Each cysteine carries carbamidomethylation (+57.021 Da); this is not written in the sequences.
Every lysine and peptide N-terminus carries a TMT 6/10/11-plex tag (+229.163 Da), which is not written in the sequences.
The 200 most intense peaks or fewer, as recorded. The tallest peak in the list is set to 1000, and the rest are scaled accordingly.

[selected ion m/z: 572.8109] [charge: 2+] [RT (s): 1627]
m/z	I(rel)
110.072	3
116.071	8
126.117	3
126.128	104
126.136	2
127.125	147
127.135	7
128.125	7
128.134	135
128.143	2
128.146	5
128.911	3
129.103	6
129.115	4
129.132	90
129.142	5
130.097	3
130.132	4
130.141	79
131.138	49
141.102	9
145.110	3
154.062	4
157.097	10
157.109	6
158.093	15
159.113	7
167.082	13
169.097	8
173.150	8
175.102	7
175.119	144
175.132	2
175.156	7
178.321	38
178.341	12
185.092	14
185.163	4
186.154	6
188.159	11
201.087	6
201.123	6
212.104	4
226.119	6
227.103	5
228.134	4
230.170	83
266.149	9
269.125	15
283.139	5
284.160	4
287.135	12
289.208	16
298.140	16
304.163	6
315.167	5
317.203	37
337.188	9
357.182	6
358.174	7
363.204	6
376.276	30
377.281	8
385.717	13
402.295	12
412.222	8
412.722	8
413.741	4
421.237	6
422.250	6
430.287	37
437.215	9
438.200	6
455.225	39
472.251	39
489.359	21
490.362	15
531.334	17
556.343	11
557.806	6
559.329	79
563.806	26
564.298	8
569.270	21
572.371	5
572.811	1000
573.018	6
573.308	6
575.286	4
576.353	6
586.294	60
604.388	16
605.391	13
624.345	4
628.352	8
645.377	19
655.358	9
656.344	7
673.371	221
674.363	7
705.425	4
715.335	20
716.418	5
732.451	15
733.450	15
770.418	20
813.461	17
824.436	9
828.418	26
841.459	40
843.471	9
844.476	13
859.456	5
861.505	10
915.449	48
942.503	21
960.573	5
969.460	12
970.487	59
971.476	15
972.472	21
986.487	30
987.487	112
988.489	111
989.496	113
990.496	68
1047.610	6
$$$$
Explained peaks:
175.12: y(1) +R
304.16: y(2) +E
472.25: y(4) +PA
586.29: y(5) +N
715.34: y(6) +E
358.17: y(6)^2
828.42: y(7) +L
317.20: b(1) +S
430.29: b(2) +L
559.33: b(3) +E
673.37: b(4) +N
770.42: b(5) +P
841.46: b(6) +A
970.49: b(7) +E
157.11: y(1)-H2O
158.09: y(1)-NH3
287.14: y(2)-NH3
357.18: y(3)-H2O
455.23: y(4)-NH3
569.27: y(5)-NH3
655.36: b(4)-H2O
656.34: b(4)-NH3
824.44: b(6)-NH3
289.21: a(1)
402.30: a(2)
531.33: a(3)
645.38: a(4)
942.50: a(7)
563.81: p-H2O^2
564.30: p-NH3^2
572.81: p^2
141.10: int. PA-CO
169.10: int. PA
201.09: int. AE
212.10: int. NP
283.14: int. NPA
298.14: int. PAE
129.12: Imm-R
230.17: cleaved tag
126.12: tag reporter
126.13: tag reporter
126.14: tag reporter
127.13: tag reporter
127.14: tag reporter
128.13: tag reporter
128.13: tag reporter
128.14: tag reporter
129.13: tag reporter
129.14: tag reporter
130.13: tag reporter
130.14: tag reporter
131.14: tag reporter
573.31: p^2 iso1
Peptide matches:
* SLENPAER (very high, 99%)
Elemental formula: C45[13C]4H82N13[15N]O17
Monoisotopic mass: 1143.6087 Da
Error: -1.3 ppm
Explained intensity: 72%
Bond coverage: 7 of 7
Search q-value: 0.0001
Species: Homo sapiens

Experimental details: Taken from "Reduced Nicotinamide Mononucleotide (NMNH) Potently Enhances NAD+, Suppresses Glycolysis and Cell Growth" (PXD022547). Derived from Homo sapiens. Recorded for this sample: material: cultured cells. Enzyme used for proteolysis: trypsin. Data were collected with HCD fragmentation on Orbitrap Fusion Lumos.